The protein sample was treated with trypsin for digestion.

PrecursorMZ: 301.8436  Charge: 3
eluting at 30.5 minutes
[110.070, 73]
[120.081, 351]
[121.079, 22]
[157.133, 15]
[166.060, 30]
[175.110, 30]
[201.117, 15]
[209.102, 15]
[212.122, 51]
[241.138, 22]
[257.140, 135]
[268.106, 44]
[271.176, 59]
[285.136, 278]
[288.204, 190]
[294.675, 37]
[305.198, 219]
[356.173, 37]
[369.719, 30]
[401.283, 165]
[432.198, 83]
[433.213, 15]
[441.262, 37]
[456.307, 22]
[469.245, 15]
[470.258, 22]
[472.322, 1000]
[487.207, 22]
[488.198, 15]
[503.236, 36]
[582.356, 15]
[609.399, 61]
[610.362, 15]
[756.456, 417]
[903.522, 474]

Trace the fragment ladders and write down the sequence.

Precursor at m/z 301.8436 and 3+, hence neutral mass 902.509 Da.

y series (read from the C-terminus; start 19.018, water plus a proton):
y2 288.204: +269.186 = a gap that fits L/I + R (order open)
y3 401.283: +113.079 = L/I
y4 472.322: +71.039 = A
y5 609.399: +137.077 = H
y6 756.456: +147.057 = F
Beyond the last y ion, up to the whole peptide (MH+): 147.06 = F

b ladder (N-terminus first), start = proton (1.007):
b(n) 432.198: +431.191 = an unassigned stretch
b(n) 503.236: +71.038 = A
(MH+ - H2O) less the final b ion: 382.27 = an unassigned stretch

What the steps support is FFHAL<gap 269.186>; they leave the rest open. L stands for leucine or isoleucine, which have the same mass.

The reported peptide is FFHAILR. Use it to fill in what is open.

269.186 Da is LR, whose residues add up to 269.185.
Total: 902.513 Da calculated, 902.509 Da from the precursor.

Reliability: very high, 99%
Annotation: 288.20 [y2], 401.28 [y3], 472.32 [y4], 609.40 [y5], 305.20 [y5++], 756.46 [y6], 432.20 [b3], 503.24 [b4], 271.18 [y2-NH3], 903.52 [p], 209.10 [HA internal], 257.14 [FH-CO internal], 285.14 [FH internal], 356.17 [FHA internal], 110.07 [Imm-H], 120.08 [Imm-F]